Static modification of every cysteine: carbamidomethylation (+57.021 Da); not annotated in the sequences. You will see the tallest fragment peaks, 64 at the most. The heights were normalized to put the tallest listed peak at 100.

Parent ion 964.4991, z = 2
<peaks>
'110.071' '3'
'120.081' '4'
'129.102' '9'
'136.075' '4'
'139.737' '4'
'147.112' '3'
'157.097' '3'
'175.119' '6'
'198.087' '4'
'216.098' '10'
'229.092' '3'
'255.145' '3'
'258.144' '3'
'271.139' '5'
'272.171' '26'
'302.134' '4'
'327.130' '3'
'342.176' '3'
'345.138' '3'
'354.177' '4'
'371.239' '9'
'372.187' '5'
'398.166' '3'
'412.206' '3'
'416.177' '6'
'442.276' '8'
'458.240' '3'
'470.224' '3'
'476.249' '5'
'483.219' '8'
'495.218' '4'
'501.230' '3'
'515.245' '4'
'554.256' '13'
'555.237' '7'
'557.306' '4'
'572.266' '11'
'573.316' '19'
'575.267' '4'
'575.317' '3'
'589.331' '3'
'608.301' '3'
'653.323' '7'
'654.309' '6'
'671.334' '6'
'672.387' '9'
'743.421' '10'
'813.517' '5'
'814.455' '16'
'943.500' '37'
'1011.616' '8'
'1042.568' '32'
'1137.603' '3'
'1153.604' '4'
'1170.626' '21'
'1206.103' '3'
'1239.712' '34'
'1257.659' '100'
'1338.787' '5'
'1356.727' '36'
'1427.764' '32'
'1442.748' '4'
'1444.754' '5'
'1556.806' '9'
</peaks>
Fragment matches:
175.119 y1 +R
272.171 y2 +P
371.239 y3 +V
442.276 y4 +A
573.316 y5 +M
672.387 y6 +V
743.421 y7 +A
814.455 y8 +A
943.500 y9 +E
1042.568 y10 +V
1170.626 y11 +Q
1257.659 y12 +S
1356.727 y13 +V
1427.764 y14 +A
1556.806 y15 +E
157.097 b2 +GV
271.139 b3 +N
372.187 b4 +T
501.230 b5 +E
572.266 b6 +A
671.334 b7 +V
255.145 y2-NH3
1153.604 y11-NH3
354.177 b4-H2O
483.219 b5-H2O
554.256 b6-H2O
555.237 b6-NH3
653.323 b7-H2O
654.309 b7-NH3
129.102 a2
198.087 int(NT-H2O)
216.098 int(NT)
258.144 int(AVS)
302.134 int(TEA)
327.130 int(NTE-H2O)
345.138 int(NTE)
416.177 int(NTEA)
Top candidate: GVNTEAVSQVEAAVMAVPR, 99%
PTMs: none | Molecular formula: C81H138N24O28S | Calculated monoisotopic mass: 1926.9833 Da | Intensity explained: 79% | Backbone bonds with an ion: 17 of 18 | Organism: Homo sapiens | Stretches of unproven order: G1-V2

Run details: Sampled organism(s): Homo sapiens. Recorded for this sample: material: right atrium biopsy; clinical group: mitral valve regurgitation; fraction: 8. Protein cleavage by trypsin. Instrument used: Q Exactive. Fragmentation used: HCD.